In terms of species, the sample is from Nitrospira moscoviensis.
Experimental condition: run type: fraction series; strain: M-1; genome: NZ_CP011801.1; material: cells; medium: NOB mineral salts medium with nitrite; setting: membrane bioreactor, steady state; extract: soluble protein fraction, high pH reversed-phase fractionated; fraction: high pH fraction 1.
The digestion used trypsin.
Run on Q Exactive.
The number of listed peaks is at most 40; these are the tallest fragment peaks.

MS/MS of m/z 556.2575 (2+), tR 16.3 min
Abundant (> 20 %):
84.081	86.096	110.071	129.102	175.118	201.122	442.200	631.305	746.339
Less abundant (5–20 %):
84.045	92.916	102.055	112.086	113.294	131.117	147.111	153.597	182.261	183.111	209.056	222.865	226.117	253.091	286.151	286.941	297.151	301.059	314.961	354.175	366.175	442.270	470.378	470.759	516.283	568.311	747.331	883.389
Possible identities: {"DLHDDVNQR": "99%"}
Modified residues: none
Intensity explained: 62%
Protein: Oxygen sensor histidine kinase NreB (NITMOv2_4018, A0A0K2GII0)
Protein positions: 195-203
Species: Nitrospira moscoviensis
Observed mass: 1110.500 Da
Order not fixed by the main ion series: D1-L2, V6-Q8
Peak labels:
* 175.12 = y1
* 516.28 = y4
* 631.31 = y5
* 746.34 = y6
* 883.39 = y7
* 442.20 = y7(2+)
* 366.18 = b3
* 286.15 = y2-NH3
* 201.12 = a2
* 253.09 = int(HD)
* 84.05 = immonium Q-NH3
* 86.10 = immonium L/I
* 110.07 = immonium H
* 112.09 = immonium R-NH3